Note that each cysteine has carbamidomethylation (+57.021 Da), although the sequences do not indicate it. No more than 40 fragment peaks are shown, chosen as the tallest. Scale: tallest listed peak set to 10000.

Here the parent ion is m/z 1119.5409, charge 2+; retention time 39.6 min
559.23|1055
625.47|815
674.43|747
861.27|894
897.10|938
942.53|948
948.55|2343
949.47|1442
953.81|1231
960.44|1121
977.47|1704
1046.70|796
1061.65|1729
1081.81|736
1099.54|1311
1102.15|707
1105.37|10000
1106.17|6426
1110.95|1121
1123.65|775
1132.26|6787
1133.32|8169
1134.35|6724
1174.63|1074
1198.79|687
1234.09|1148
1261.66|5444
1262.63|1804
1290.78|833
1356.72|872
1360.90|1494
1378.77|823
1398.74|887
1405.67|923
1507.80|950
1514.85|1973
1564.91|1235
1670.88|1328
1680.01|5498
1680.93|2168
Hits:
  SDENIN[Deamidated]GFVSLLDDTDTIIR (prob. 0.98)
Modified residues: deamidation on N6
Calculated monoisotopic mass: 2237.0699 Da
Mass error: -1.2 ppm
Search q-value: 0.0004
Protein's organism: Eubacterium limosum
Neutral mass: 2237.067 Da
Stretches of unproven order: S1-N4, D14-R20
Peak identities: b5 = 559.23; b6 = 674.43; b8-NH3 = 861.27; y16²⁺ = 897.10; y8 = 948.55; b9-NH3 = 960.44; b9 = 977.47; b10-H2O = 1046.70; y9 = 1061.65; y10 = 1174.63; y11 = 1261.66; y11 M+1 = 1262.63; b12 = 1290.78; y12 = 1360.90; b13 = 1405.67; y13 = 1507.80; y14 = 1564.91; y15 = 1680.01; y15 M+1 = 1680.93

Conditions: organism=Eubacterium limosum. The sample: strain: ATCC 8486; material: cells; medium: defined medium with 50 mM proline betaine; treatment: growth substrate proline betaine. Proteolytic enzyme: trypsin. For these measurements the instrument was Orbitrap Fusion. MS2 resolution: low (0.5 m/z tolerance).